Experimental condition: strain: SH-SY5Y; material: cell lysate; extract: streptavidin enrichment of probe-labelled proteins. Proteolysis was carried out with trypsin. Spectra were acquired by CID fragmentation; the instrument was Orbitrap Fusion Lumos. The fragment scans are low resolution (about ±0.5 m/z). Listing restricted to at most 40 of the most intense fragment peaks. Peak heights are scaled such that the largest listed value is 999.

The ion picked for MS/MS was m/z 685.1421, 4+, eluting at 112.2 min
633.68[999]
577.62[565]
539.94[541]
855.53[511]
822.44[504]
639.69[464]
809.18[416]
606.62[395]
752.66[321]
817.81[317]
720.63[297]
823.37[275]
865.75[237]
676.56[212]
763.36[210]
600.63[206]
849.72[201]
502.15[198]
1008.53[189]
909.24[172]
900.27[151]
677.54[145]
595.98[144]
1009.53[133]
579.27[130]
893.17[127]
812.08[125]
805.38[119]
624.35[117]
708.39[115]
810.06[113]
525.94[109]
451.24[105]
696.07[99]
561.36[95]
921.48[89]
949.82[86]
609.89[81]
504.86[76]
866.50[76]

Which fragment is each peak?
y3	451.24
b11+++	502.15
y8++	504.86
b7++	525.94
b12+++	539.94
y4-H2O or y9++	561.36
b13+++	577.62
y4	579.27
b14+++	606.62
b15+++	639.69
b10++	696.07
y5	708.39
b11++	752.66
b18+++	763.36
y6-NH3	805.38
b12++	809.18
b19+++	817.81
y6	822.44
y6 M+1	823.37
b20+++	855.53
b13++	865.75
b14-H2O++	900.27
b14++	909.24
y7	921.48
b15-H2O++	949.82
y8	1008.53
y8 M+1	1009.53

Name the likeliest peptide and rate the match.
  IIHTDIK[TMT6plex]PENILLSVNEQYIR: secure